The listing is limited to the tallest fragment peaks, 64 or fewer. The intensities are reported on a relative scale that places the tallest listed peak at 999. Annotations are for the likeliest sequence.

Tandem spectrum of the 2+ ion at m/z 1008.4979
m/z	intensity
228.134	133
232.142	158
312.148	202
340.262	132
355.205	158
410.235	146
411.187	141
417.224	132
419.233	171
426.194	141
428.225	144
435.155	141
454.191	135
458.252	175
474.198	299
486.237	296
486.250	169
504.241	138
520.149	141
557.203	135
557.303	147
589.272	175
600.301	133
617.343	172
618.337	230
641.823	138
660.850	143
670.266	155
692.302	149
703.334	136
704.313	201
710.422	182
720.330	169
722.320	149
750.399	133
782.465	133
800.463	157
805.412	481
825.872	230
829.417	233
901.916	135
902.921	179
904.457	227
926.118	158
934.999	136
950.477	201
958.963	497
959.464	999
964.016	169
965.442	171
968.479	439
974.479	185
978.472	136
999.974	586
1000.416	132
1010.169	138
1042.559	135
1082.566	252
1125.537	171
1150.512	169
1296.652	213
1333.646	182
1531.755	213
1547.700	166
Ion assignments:
* 959.464 = y18 2+ 13C
* 999.974 = precursor-NH3 2+
* 958.963 = y18 2+
* 805.412 = y8
* 968.479 = y9
* 474.198 = internal PTGMS
* 486.237 = b5
* 1296.652 = y12
* 950.477 = y9-H2O
* 617.343 = y6
* 720.330 = b7
* 232.142 = y2
* 901.916 = y17-NH3 2+
* 600.301 = y6-NH3
* 417.224 = y4
Hits:
1. VPTGMSFTNIYSTLSGQGR (highly likely)
Elemental formula: C87H138N24O29S; Theoretical neutral mass: 2014.9782 Da; Precursor mass error: +1.5 ppm; Share of listed intensity explained: 38%; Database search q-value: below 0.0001; Organism: Homo sapiens; Neutral mass: 2014.981 Da; Residues whose order the peaks leave open: P2-M5, S6-F7, T8-I10, S12-T13, L14-S15, G16-Q17, G18-R19

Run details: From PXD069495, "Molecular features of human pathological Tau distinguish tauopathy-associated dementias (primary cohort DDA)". Sample from Homo sapiens. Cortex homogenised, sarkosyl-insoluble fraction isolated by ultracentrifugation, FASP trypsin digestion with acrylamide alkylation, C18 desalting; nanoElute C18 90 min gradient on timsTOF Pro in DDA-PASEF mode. Sample details: material: cerebral cortex; clinical group: chronic traumatic encephalopathy; extract: sarkosyl-insoluble fraction. Protease for the digest: trypsin. Run on timsTOF Pro.